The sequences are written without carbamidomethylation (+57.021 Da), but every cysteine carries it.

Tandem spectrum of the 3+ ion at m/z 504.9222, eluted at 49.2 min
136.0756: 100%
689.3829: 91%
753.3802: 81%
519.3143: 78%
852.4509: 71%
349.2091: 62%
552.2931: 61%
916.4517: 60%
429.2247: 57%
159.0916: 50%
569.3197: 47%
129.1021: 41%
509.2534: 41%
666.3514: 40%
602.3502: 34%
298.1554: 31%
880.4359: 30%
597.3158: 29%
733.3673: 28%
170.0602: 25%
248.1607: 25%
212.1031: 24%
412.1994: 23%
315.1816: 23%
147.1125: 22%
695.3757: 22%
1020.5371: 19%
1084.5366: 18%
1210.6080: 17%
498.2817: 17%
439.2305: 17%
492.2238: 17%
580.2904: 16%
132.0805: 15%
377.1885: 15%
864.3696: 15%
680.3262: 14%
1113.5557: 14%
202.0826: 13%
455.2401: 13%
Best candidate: WKNPAYSM[Oxidation]GITTK
Match probability: 99%
Other contenders: n/a
Theoretical neutral mass: 1511.7443 Da | Precursor error: +0.3 ppm | Bonds covered: 9 of 12 | Protein match: Uncharacterized protein (g.15500, A0A1B6F098) | Protein positions: 33-45 | Precursor neutral mass: 1511.745 Da
Peak identities:
136.0756: 100% (imm(Y))
689.3829: 91% (y7-CH4SO)
753.3802: 81% (y7)
519.3143: 78% (y5)
852.4509: 71% (y8-CH4SO)
349.2091: 62% (y3)
552.2931: 61% (?)
916.4517: 60% (y8)
429.2247: 57% (b3)
159.0916: 50% (imm(W))
569.3197: 47% (a5)
129.1021: 41% (y1-H2O)
509.2534: 41% (b4-NH3)
666.3514: 40% (y6)
602.3502: 34% (y6-CH4SO)
298.1554: 31% (b2-NH3)
880.4359: 30% (?)
597.3158: 29% (b5)
733.3673: 28% (?)
170.0602: 25% (?)
248.1607: 25% (y2)
212.1031: 24% (NP internal)
412.1994: 23% (b3-NH3)
315.1816: 23% (b2)
147.1125: 22% (y1)
695.3757: 22% (?)
1020.5371: 19% (y10-CH4SO)
1084.5366: 18% (y10)
1210.6080: 17% (?)
498.2817: 17% (?)
439.2305: 17% (?)
492.2238: 17% (?)
580.2904: 16% (b5-NH3)
132.0805: 15% (?)
377.1885: 15% (?)
864.3696: 15% (?)
680.3262: 14% (?)
1113.5557: 14% (?)
202.0826: 13% (?)
455.2401: 13% (?)

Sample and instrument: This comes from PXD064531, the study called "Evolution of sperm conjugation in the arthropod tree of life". Recorded for this sample: organism: Cuerna striata; material: spermatostyles (pooled from several males); extract: SDS-PAGE gel slice, in-gel tryptic digest; fraction: gel slice 3. Protease: trypsin. Acquired on Orbitrap Fusion Lumos.